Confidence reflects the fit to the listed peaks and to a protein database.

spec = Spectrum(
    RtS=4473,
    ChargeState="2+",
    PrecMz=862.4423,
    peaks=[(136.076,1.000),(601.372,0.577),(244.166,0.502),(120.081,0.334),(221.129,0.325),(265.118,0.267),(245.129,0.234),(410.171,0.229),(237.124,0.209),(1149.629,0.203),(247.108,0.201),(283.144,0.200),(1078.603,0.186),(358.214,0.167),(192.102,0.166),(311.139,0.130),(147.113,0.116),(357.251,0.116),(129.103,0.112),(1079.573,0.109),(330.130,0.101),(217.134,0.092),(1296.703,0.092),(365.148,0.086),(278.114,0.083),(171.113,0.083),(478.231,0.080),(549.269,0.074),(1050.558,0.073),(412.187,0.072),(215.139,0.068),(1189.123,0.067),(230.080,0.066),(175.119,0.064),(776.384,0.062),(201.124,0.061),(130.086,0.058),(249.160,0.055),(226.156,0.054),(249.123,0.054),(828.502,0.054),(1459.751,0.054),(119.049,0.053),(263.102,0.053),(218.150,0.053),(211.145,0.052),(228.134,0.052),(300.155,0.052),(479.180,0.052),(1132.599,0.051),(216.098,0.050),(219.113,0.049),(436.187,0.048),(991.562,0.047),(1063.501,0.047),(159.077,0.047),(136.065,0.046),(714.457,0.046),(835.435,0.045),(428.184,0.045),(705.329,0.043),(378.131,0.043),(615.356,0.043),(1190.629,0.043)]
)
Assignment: YTYFASYNIPFLPK [very high]
Modified residues: none | Elemental formula: C87H118N16O21 | Monoisotopic mass: 1722.8657 Da | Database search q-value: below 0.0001 | Order taken from the database: Y1-T2, P10-F11
Interpreted peaks: 120.081 (immonium F); 129.103 (y1-H2O); 130.086 (y1-NH3); 136.076 (immonium Y); 147.113 (y1); 159.077 (int(AS)); 211.145 (int(IP)); 217.134 (int(PF-CO)); 219.113 (int(FA)); 226.156 (y2-H2O); 228.134 (int(NI)); 237.124 (a2); 244.166 (y2); 245.129 (int(PF)); 247.108 (b2-H2O); 265.118 (b2); 278.114 (int(YN)); 283.144 (int(YF-CO)); 311.139 (int(YF)); 357.251 (y3); 358.214 (int(IPF)); 365.148 (int(SYN)); 410.171 (b3-H2O); 412.187 (int(TYF)); 428.184 (b3); 436.187 (int(ASYN)); 478.231 (int(SYNI)); 601.372 (y5); 714.457 (y6); 828.502 (y7); 991.562 (y8); 1078.603 (y9); 1132.599 (y10-NH3); 1149.629 (y10); 1296.703 (y11); 1459.751 (y12)

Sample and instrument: Enzyme used for proteolysis: trypsin. Fragmentation type: HCD.